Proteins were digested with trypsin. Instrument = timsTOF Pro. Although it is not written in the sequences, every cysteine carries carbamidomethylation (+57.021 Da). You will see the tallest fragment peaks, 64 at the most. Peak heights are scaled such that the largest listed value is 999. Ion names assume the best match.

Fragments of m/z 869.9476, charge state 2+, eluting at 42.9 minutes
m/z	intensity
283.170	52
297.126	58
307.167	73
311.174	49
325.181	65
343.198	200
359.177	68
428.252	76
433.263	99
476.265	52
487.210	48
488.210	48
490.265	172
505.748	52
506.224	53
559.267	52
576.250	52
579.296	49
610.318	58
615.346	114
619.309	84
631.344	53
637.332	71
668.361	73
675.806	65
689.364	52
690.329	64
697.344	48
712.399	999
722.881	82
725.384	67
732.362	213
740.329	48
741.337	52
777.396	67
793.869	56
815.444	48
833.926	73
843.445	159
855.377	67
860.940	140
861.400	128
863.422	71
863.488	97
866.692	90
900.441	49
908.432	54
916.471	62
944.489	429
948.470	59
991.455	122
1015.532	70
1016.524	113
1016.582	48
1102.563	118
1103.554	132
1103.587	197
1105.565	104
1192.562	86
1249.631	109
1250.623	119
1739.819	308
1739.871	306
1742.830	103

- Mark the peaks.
  615.346 (y5), 712.399 (y6 +P), 843.445 (y7 +M), 944.489 (y8 +T), 1015.532 (y9 +A), 1102.563 (y10 +S), 1249.631 (y11 +F), 343.198 (b3 +QTL), 490.265 (b4 +F), 637.332 (b5 +F), 690.329 (y12-17^2), 325.181 (b3-18), 777.396 (b7-18), 860.940 (parent-18^2), 1250.623 (y11 M+1)

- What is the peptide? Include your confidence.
  QTLFFSATMPPEITR
Estimated probability: 0.98

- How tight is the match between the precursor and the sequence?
  Calc. m/z 869.9453, error +2.7 ppm.

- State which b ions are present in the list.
  b3, b4 and b5.

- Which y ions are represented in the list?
  y5, y6, y7, y8, y9, y10 and y11.